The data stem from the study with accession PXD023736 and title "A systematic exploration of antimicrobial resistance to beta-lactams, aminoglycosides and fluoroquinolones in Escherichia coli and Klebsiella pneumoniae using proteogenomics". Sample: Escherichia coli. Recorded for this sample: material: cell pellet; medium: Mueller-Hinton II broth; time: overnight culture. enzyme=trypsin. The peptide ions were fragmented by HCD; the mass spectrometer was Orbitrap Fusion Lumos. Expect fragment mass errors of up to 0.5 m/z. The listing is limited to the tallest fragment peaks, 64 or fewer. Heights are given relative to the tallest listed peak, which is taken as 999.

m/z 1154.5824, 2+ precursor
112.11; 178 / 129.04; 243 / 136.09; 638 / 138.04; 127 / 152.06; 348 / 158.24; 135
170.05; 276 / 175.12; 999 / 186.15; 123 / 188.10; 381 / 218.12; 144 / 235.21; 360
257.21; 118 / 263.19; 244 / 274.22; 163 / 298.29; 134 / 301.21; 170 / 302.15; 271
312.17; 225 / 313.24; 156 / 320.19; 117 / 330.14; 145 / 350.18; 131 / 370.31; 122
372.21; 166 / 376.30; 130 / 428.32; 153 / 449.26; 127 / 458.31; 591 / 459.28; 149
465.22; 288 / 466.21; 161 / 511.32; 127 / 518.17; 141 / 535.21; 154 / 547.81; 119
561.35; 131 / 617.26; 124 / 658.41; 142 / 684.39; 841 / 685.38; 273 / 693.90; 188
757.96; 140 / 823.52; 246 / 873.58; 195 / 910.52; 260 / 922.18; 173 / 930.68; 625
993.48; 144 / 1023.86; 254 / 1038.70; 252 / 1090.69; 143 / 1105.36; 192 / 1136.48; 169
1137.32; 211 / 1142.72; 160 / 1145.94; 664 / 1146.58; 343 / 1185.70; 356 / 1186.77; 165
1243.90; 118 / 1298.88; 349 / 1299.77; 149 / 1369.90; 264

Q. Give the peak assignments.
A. y1 +R 175.12 | y2 +V 274.22 | y4 +AI 458.31 | y6 +PE 684.39 | y11++ 658.41 | y12++ +A 693.90 | y13++ +Q 757.96 | y15++ +AC[+57.0215] 873.58 | y16++ +N 930.68 | y18++ +GE 1023.86 | y19++ +Y 1105.36 | b2 +VY 263.19 | b3 +G 320.19 | b4 +E 449.26 | b8 922.18 | b9 +A 993.48 | y2-NH3 257.21 | y3-NH3 370.31 | y7-NH3 823.52 | y8-NH3 910.52 | b3-H2O 302.15 | b6-NH3 617.26 | a2 235.21 | a5 535.21 | precursor-H2O++ 1145.94 | imm(Y) 136.09 | y4 isotope 459.28 | y6 isotope 685.38

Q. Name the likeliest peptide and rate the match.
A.
#1 VYGENAC[+57.0215]QALFQSRPEAIVR	confident

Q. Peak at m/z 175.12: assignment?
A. That's y1 at m/z 175.12, in other words the last residue (R), charge 1+.

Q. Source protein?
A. Uncharacterized tRNA/rRNA methyltransferase YfiF (yfiF, P0AGJ6), residues 110 to 129.